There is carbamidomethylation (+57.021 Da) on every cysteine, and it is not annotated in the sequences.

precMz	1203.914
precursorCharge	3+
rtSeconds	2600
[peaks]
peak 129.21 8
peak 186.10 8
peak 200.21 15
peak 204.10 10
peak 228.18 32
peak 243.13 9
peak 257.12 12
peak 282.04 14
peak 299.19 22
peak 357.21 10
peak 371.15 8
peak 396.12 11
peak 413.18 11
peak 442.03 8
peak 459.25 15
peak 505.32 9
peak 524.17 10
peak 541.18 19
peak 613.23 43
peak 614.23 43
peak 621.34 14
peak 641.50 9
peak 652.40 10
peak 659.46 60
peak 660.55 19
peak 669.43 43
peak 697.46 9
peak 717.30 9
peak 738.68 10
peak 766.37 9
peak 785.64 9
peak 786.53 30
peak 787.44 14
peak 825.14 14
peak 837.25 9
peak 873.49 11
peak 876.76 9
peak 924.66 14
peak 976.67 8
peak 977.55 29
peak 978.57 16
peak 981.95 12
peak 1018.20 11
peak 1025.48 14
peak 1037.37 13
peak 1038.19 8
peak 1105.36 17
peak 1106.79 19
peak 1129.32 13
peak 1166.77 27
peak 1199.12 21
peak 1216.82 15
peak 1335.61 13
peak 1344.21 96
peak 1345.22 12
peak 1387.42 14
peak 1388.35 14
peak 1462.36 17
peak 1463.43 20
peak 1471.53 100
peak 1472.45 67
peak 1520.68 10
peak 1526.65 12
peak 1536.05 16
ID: NLAGGQQPASPGTVGAMNNVGAGQGVGNKPGSDQTSSAK, 0.90
Modified residues: none | Share of listed intensity explained: 39% | Taxon: Methylorubrum extorquens | Neutral mass: 3608.720 Da
Fragment annotation: y1-H2O (129.21), a2 or y2-H2O (200.21), b2 (228.18), b3 (299.19), b5-NH3 (396.12), b5 (413.18), b6 (541.18), y6 (621.34), b7-NH3 (652.40), b7 (669.43), b8 (766.37), b9 (837.25), y19++ (873.49), y10 (977.55), y10 13C (978.57), b23++ (1025.48), y22++ (1037.37), y11 (1105.36), y25++ (1166.77), b15 (1335.61), y30++ (1387.42), y32-H2O++ (1462.36), y32++ (1471.53), b17-NH3 (1520.68)

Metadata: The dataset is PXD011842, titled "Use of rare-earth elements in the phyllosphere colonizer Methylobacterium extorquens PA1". Sample from Methylorubrum extorquens PA1. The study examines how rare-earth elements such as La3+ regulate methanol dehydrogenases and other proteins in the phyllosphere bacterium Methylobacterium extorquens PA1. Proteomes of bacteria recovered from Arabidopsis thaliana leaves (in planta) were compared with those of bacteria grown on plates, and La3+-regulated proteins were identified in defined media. The digest was prepared with trypsin. Run on Orbitrap Fusion, fragmented with HCD. Fragments were measured at unit resolution, so match them within 0.5 m/z.